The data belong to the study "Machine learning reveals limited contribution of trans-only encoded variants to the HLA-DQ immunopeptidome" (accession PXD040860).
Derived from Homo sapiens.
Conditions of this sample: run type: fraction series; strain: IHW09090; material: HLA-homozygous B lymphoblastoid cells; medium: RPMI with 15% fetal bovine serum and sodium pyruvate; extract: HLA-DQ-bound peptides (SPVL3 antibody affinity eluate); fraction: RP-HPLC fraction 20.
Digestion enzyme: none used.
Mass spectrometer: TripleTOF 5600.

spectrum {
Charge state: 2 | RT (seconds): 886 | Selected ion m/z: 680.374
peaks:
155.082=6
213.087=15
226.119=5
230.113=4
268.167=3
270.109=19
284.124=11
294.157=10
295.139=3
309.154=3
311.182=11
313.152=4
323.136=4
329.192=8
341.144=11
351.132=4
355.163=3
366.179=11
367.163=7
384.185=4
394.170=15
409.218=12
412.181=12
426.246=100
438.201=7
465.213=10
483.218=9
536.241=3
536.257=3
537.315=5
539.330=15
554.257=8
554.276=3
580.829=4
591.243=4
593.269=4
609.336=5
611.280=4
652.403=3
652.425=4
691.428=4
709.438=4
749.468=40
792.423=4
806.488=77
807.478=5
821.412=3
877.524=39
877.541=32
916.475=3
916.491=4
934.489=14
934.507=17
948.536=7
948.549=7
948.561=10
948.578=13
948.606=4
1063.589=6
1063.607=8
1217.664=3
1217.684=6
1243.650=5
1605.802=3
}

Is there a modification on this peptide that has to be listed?
None.

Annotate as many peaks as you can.
y3: 329.19
y4: 426.25
y5: 539.33
y7: 749.47
y8: 806.49
y9: 877.52
y10: 948.56
y11: 1063.59
y12++: 580.83
y13: 1217.66
y13++: 609.34
b5: 412.18
b6: 483.22
b7: 554.26
b8: 611.28
b10: 821.41
b11: 934.51
y3-H2O: 311.18
y4-NH3: 409.22
b5-H2O: 394.17
b6-H2O: 465.21
b7-H2O: 536.24
b8-H2O: 593.27
b11-H2O: 916.49
a5: 384.19
int. GP: 155.08
int. PD: 213.09
int. AGP: 226.12
int. GPL: 268.17
int. GPD: 270.11
int. PDA: 284.12
int. AGPD: 341.14
int. PDAA: 355.16

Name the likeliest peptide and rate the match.
AAGPDAAGPLLPGRP, 0.99

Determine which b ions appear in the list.
b5, b6, b7, b8, b10 and b11.

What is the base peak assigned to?
m/z 426.246 is due to y4, that is, the last 4 residues (PGRP), charge 1+.